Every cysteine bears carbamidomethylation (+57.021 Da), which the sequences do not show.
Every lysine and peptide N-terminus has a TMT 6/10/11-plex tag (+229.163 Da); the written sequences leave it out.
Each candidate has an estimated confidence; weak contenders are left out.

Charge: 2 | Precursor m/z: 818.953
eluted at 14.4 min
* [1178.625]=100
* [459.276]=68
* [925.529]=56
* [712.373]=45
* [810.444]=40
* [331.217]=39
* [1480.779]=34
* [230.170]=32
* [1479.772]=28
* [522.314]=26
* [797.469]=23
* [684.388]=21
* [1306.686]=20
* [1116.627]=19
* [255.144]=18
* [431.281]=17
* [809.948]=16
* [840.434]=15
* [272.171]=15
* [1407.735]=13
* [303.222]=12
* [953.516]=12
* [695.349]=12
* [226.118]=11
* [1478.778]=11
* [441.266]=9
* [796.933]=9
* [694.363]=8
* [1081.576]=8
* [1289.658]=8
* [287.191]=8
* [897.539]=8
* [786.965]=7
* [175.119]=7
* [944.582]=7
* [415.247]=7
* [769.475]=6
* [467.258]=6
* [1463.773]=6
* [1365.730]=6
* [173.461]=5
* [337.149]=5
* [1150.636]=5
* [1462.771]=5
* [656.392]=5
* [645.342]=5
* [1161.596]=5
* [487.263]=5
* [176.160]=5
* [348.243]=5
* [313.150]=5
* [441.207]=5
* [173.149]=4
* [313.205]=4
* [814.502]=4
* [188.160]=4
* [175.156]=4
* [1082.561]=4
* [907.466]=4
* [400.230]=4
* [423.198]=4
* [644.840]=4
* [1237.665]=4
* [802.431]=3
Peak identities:
y1: 175.119
internal QP: 226.118
intact tag: 230.170
y2-NH3: 255.144
y2: 272.171
a1: 303.222
internal PQS: 313.150
b1: 331.217
y3: 400.230
a2: 431.281
internal QPQS: 441.207
b2-H2O: 441.266
b2: 459.276
internal QPQL: 467.258
y4: 487.263
y11-H2O 2+: 644.840
y11-H2O 2+ isotope: 645.342
a4: 656.392
b4: 684.388
y6-H2O: 694.363
y6-NH3: 695.349
y6: 712.373
a5: 769.475
b5: 797.469
parent-H2O 2+: 809.948
parent-NH3 2+: 810.444
y7: 840.434
a6: 897.539
b6: 925.529
y8: 953.516
y9: 1081.576
b8: 1150.636
y10-NH3: 1161.596
y10: 1178.625
b9: 1237.665
y11-NH3: 1289.658
y11: 1306.686
b10: 1365.730
b11: 1462.771
b11 isotope: 1463.773
Top hit: TQPQLQPQSQPR [very strong]
Modified residues: only the fixed ones; Monoisotopic mass: 1635.8896 Da; Intensity explained: 75%; Cleavages seen: 10 of 11; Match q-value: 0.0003; Protein's organism: Arabidopsis thaliana; Residues whose order the peaks leave open: P7-Q8

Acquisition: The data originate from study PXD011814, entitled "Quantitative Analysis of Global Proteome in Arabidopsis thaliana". The material is from Arabidopsis thaliana. Recorded for this sample: material: seedling. Proteolysis was carried out with trypsin. Acquisition: HCD on Q Exactive.